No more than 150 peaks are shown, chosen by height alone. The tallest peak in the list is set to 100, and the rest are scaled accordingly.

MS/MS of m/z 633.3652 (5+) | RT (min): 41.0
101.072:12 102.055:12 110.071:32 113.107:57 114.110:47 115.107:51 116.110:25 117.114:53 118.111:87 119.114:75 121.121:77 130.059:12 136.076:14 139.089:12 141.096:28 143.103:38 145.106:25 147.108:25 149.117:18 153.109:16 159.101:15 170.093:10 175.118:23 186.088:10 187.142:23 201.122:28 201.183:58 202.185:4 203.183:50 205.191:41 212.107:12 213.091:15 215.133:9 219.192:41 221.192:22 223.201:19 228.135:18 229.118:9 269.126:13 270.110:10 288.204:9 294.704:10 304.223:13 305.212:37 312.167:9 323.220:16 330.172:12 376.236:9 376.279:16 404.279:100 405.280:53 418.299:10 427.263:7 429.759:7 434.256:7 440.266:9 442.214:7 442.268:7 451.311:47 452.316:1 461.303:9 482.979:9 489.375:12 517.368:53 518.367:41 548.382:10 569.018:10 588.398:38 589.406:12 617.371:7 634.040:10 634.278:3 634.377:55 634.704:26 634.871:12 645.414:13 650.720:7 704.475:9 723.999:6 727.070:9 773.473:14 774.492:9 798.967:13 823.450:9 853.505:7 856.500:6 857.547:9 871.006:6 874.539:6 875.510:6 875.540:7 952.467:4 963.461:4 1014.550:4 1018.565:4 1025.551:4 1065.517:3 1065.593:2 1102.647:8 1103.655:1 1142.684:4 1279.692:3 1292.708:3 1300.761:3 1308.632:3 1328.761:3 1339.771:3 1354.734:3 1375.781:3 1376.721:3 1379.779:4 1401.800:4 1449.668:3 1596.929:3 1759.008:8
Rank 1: [+304.2054]-VLAGQTLDINMAGEPK[+304.2054]PDRPK[+304.2054]
Est. probability: 90%
Modifications: an iTRAQ 8-plex tag on the N-terminus, an iTRAQ 8-plex tag on K16 and an iTRAQ 8-plex tag on K21; Error: -3.2 ppm; Intensity explained: 45%; Backbone bonds with an ion: 9 of 20; Taxon: Homo sapiens; Measured neutral mass: 3161.790 Da
Matched peaks: y1+ at 451.311, y3+ at 704.475, b1+ at 404.279, b2+ at 517.368, b3+ at 588.398, b4+ at 645.414, b5+ at 773.473, b6+ at 874.539, b8+ at 1102.647, y18-NH3++ at 1279.692, b6-H2O+ at 856.500, a1+ at 376.279, a2+ at 489.375, immonium Q at 101.072, immonium E at 102.055, whole tag at 305.212, tag reporter at 113.107, tag reporter at 114.110, tag reporter at 115.107, tag reporter at 116.110, tag reporter at 117.114, tag reporter at 118.111, tag reporter at 119.114, tag reporter at 121.121, b1+ iso1 at 405.280, y1+ iso1 at 452.316, b3+ iso1 at 589.406, b8+ iso1 at 1103.655

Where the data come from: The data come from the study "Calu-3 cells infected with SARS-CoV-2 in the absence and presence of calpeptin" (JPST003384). In terms of species, the sample is from Homo sapiens. Experimental condition: strain: Calu-3; material: cells. Cleaved with trypsin. Instrument: TripleTOF 5600.